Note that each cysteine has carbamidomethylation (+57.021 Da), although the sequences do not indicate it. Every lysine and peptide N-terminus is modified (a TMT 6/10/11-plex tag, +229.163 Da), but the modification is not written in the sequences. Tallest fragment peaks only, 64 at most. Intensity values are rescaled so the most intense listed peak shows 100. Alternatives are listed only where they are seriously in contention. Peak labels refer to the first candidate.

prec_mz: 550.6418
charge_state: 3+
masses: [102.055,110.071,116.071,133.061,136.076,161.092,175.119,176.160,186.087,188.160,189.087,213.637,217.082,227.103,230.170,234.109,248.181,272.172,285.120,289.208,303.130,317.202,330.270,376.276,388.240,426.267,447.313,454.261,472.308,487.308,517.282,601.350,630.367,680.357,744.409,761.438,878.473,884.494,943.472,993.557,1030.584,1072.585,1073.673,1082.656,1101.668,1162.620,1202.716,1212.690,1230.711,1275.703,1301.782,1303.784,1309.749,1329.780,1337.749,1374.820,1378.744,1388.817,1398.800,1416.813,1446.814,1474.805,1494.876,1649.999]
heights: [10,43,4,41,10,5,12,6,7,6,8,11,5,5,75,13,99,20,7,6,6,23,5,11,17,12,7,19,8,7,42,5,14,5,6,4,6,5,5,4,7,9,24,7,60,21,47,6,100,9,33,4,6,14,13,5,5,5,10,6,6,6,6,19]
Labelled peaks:
133.06 y1
234.11 y2
317.20 b1
388.24 b2
517.28 b3
630.37 b4
744.41 b5
1101.67 b6
1230.71 b7
1329.78 b8
1416.81 b9
217.08 y2-NH3
303.13 y3-H2O
1212.69 b7-H2O
1398.80 b9-H2O
289.21 a1
1073.67 a6
1202.72 a7
1301.78 a8
1388.82 a9
601.35 int. NKE
102.06 immonium E
230.17 intact tag
Leading candidate: SAELNKEVSTN
Match confidence: very high, 99%
Modifications: only the fixed ones | Formula: C64[13C]8H122N16[15N]2O25 | Error: -0.1 ppm | Intensity explained: 55% | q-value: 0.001 | Protein match: Keratin, type I cytoskeletal 13 (KRT13, P13646) | Protein's organism: Homo sapiens | Specificity: one end was not made by the enzyme | Residues the ladder does not order: none

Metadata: Species: Homo sapiens. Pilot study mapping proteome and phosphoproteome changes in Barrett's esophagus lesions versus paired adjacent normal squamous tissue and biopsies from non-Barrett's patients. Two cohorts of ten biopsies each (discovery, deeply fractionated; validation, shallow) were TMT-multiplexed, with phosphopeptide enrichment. Sample details: material: esophageal biopsy; multiplexed: Barrett's esophagus, paired adjacent normal and non-Barrett's control biopsies. Digestion of the proteins employed trypsin. MS/MS acquired on Q Exactive HF-X. Note that fragments of known charge are reported as if singly charged.